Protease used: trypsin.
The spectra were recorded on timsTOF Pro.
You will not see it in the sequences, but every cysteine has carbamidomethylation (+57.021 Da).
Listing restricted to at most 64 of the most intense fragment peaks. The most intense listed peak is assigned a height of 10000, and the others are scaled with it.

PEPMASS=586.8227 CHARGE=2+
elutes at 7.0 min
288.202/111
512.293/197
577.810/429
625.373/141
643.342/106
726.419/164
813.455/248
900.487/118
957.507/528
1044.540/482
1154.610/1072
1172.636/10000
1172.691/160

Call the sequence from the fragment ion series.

The 2+ precursor ion, m/z 586.8227, has neutral mass 1171.631 Da.

The y ladder begins at 19.018 (water plus a proton) and is read from the C-terminus:
y2 288.202: +269.184 = a gap that could be L/I + R
y4 512.293: +224.091 = a gap that could be H + S
y5 625.373: +113.080 = L/I
y6 726.419: +101.046 = T
y7 813.455: +87.036 = S
y8 900.487: +87.032 = S
y9 957.507: +57.020 = G
y10 1044.540: +87.033 = S
From the final y ion to the whole peptide (MH+): 128.10 = K

Reading, N- to C-terminus: KSGSSTL[224.091 Da][269.184 Da] (unresolved stretches are given as masses). L is written for L/I.

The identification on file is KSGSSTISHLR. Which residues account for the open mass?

224.091: SH, 224.091 by calculation
269.184: LR, 269.185 by calculation
Calculated mass 1171.631 Da; observed 1171.631 Da.

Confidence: 0.99
Fragment matches: 288.202 y2; 512.293 y4; 625.373 y5; 726.419 y6; 813.455 y7; 900.487 y8; 957.507 y9; 1044.540 y10; 643.342 b7-H2O; 577.810 prec-H2O 2+; 1172.636 prec